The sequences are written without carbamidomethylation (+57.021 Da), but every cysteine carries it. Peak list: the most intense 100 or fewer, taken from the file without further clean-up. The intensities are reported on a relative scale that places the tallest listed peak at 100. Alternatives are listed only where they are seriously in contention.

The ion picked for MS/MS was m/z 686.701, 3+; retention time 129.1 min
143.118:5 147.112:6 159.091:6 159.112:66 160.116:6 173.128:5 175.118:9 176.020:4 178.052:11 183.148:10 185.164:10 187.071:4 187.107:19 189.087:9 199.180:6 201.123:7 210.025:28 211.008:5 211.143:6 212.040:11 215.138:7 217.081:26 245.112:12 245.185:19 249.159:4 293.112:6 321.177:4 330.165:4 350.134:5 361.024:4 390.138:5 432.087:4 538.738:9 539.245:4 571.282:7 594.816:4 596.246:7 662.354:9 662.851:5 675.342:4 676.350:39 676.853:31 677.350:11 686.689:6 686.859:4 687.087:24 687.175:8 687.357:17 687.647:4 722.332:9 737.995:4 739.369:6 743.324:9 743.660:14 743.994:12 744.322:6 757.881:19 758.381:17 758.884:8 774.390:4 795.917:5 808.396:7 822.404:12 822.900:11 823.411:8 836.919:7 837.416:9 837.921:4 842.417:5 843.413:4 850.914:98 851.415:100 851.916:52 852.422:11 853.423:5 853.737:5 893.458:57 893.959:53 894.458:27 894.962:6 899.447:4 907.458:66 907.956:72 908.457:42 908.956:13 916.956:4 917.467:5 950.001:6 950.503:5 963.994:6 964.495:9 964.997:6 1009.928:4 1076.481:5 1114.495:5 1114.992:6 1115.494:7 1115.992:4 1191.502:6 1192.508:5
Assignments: y2 +IL at 245.19 | b10²⁺ at 571.28 | b12²⁺ +PI at 676.35 | b13²⁺ +Y at 757.88 | b14²⁺ +E at 822.40 | b15²⁺ +G at 850.91 | b16²⁺ +L at 907.46 | b17²⁺ +I at 963.99 | y17-NH3²⁺ at 964.50 | int YEG at 350.13 | b12²⁺+i at 676.85 | b12²⁺+2i at 677.35 | b13²⁺+i at 758.38 | b13²⁺+2i at 758.88 | b14²⁺+i at 822.90 | b15²⁺+i at 851.42 | b15²⁺+2i at 851.92 | b15²⁺+3i at 852.42 | b16²⁺+i at 907.96 | b16²⁺+2i at 908.46 | b16²⁺+3i at 908.96 | y17-NH3²⁺+i at 965.00
Call: LRRESPESEGPIYEGLIL (confidence 90%)
PTMs: none
Chemical formula: C91H148N24O30
Calculated monoisotopic mass: 2057.0793 Da
Share of listed intensity explained: 47%
Bonds covered: 7 of 17
Source protein: Vacuolar protein sorting-associated protein 35 (VPS35, Q96QK1)
Location: 779-796
Precursor neutral mass: 2057.081 Da
Order not shown by the fragments: L1-G10, P11-I12

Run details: Species listed for the study: Homo sapiens and Mus musculus. The digest was prepared with trypsin. Acquisition instrument: Q Exactive.